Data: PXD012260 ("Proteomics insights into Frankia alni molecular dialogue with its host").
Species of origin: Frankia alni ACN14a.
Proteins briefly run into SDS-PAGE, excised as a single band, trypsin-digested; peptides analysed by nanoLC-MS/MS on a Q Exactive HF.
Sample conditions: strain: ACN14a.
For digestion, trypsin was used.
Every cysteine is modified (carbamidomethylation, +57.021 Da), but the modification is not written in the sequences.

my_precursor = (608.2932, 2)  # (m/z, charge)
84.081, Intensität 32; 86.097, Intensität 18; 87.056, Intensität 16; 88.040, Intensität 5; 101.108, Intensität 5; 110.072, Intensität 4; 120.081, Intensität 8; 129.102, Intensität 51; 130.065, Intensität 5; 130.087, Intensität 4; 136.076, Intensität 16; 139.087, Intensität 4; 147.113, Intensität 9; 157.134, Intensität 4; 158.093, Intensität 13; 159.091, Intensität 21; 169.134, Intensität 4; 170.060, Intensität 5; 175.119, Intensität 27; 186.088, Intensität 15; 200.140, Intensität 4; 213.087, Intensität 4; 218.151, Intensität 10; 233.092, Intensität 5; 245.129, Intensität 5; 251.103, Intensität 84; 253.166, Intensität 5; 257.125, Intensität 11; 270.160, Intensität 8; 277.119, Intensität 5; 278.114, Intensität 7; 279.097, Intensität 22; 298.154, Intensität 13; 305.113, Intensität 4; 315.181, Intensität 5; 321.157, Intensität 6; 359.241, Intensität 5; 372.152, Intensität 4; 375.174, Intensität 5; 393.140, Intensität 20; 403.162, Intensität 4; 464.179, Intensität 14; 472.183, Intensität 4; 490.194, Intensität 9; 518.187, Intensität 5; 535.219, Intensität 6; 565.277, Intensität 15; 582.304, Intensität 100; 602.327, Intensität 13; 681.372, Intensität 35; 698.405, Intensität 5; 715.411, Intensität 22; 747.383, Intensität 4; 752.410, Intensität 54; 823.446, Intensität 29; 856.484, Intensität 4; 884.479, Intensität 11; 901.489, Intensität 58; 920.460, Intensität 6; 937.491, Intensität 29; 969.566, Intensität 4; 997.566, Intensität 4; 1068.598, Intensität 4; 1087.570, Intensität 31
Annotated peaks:
- y1 +R, 175.119
- y4 +PFY, 582.304
- y5 +V, 681.372
- y6 +A, 752.410
- y7 +A, 823.446
- y8 +N, 937.491
- b2 +DY, 279.097
- b3 +N, 393.140
- b4 +A, 464.179
- b5 +A, 535.219
- y1-NH3, 158.093
- y2-NH3, 321.157
- y4-NH3, 565.277
- y8-NH3, 920.460
- b5-NH3, 518.187
- a1, 88.040
- a2, 251.103
- internal-NA, 186.088
- internal-PF, 245.129
- internal-NAA, 257.125
- internal-YN, 278.114
- immonium N, 87.056
- immonium F, 120.081
- immonium Y, 136.076
Interpretation: DYNAAVPFYR (0.99)
Mods: none | Molecular formula: C57H78N14O16 | Monoisotopic mass: 1214.5720 Da | Explained intensity: 57% | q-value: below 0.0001 | Species: Frankia alni | Measured neutral mass: 1214.572 Da
Probable second peptide in the scan: LRPLMSWIAK (2+), giving y1 147.113, y2 218.151, b6 698.405, b7 884.479, b8 997.566, b9 1068.598